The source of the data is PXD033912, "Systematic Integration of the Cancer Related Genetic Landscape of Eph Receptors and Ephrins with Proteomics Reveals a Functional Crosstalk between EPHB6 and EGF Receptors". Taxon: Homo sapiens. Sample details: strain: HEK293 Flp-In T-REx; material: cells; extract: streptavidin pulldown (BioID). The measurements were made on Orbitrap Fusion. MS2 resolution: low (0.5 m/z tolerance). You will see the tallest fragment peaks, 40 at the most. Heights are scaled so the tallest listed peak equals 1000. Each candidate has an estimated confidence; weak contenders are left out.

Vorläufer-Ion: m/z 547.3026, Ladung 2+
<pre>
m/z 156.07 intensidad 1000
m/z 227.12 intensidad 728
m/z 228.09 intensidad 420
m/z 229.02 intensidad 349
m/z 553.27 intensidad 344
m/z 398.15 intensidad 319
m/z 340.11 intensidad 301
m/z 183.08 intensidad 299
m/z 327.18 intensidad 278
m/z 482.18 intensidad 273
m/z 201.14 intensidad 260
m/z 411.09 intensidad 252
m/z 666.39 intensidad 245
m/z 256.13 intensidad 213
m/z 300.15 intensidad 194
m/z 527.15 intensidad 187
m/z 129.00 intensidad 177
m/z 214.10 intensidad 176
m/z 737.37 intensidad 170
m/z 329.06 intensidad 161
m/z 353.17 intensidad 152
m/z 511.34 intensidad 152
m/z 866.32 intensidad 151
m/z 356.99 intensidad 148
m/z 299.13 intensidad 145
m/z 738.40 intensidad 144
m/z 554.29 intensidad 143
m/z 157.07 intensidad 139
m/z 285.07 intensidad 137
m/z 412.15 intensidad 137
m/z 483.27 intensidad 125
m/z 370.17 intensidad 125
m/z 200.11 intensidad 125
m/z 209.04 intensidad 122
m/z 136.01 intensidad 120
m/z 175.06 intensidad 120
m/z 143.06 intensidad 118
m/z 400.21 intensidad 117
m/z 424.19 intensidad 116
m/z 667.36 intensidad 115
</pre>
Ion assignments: y1 +R at 175.06 | b2 +QR at 285.07 | b3 +L at 398.15 | b4 +L at 511.34 | y3-H3PO4 at 329.06 | a3 at 370.17
Sequences that fit:
1. QRLLRAT(ph)R: 99%
Modified residues: phosphorylation on T7
Theoretical neutral mass: 1092.5917 Da
Matched intensity: 11%
Cleavages seen: 4 of 7
Order not fixed by the main ion series: Q1-R2, R5-T7